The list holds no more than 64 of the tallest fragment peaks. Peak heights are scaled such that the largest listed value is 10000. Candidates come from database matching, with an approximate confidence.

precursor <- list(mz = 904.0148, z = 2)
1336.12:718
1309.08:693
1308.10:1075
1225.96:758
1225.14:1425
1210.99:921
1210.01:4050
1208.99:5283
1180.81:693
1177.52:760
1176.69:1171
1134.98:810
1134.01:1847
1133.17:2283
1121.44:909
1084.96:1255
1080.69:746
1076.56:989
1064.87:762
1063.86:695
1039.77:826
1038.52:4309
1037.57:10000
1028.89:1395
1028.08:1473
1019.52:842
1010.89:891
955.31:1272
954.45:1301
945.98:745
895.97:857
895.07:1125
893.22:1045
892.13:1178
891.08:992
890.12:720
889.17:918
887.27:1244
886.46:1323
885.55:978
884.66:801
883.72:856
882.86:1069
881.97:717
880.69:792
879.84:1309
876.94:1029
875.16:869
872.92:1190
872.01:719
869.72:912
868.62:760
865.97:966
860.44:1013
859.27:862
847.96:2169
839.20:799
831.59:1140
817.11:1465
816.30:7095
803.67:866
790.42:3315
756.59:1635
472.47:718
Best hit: none found
Precursor neutral mass: 1806.015 Da

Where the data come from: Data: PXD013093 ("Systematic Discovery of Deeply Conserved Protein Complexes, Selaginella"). Source organism: Selaginella moellendorffii. Experimental condition: run type: fraction series; material: green tissue; extract: native protein extract, size exclusion chromatography; fraction: SEC fraction 23. Digestion was done with trypsin. The mass spectrometer was Orbitrap Fusion Lumos. MS2 resolution: low (0.5 m/z tolerance).